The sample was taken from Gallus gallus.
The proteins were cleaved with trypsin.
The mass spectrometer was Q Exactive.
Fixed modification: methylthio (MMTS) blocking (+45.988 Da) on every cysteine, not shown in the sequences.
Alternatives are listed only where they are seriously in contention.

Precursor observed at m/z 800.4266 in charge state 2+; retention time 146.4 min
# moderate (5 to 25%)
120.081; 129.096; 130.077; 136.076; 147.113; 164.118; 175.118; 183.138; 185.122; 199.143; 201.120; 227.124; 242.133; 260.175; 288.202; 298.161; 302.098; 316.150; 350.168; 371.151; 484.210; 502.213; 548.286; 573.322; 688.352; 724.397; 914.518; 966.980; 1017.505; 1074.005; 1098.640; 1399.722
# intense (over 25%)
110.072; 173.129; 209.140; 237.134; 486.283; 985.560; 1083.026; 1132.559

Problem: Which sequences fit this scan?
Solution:
#1 SLDDALALLDSPELK (confidence 99%)

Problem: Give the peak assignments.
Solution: 147.113 (y1), 173.129 (a2), 201.120 (b2), 302.098 (internal-DDA), 316.150 (b3), 484.210 (b5-H2O), 502.213 (b5), 573.322 (y5), 688.352 (y6), 914.518 (y8), 985.560 (y9), 1098.640 (y10), 1399.722 (y13)

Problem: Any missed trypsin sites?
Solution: No site was missed.

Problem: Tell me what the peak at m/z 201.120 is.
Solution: You are looking at b2 at m/z 201.120, which corresponds to the first 2 residues (SL), charge 1+.

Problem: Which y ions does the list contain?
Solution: y1, y5, y6, y8, y9, y10 and y13.